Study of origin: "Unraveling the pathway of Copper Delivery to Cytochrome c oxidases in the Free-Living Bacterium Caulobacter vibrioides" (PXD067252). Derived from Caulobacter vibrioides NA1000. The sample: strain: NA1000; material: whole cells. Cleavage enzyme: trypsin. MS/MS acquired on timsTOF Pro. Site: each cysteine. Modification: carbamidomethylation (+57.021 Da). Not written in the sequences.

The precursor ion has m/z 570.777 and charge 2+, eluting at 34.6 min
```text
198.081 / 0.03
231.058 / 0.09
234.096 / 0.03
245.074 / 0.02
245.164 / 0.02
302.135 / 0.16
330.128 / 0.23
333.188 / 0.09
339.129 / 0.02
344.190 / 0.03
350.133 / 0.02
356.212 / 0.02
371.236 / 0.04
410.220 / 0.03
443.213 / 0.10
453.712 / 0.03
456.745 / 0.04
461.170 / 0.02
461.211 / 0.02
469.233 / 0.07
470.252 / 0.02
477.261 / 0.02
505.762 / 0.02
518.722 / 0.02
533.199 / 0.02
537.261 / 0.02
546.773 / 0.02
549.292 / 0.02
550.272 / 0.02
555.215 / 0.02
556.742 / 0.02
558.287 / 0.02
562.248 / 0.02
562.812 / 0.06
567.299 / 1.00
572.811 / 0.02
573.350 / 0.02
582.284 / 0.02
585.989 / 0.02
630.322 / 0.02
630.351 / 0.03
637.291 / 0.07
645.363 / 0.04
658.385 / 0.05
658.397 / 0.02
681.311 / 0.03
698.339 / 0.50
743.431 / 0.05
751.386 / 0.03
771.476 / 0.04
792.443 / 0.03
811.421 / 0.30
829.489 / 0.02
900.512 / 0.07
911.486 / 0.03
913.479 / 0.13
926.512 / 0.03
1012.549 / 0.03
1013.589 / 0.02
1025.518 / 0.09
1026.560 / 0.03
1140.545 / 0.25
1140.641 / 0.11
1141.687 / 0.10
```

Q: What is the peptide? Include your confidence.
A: DDVIMPHGTR (confident)

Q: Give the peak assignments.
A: b2 at 231.058, a3 at 302.135, b3 at 330.128, y3 at 333.188, b4 at 443.213, y5-18 at 549.292, y5-17 at 550.272, y5 at 567.299, y6-17 at 681.311, y6 at 698.339, y7 at 811.421, y9 at 1025.518, parent at 1140.545

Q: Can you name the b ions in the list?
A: b2, b3 and b4.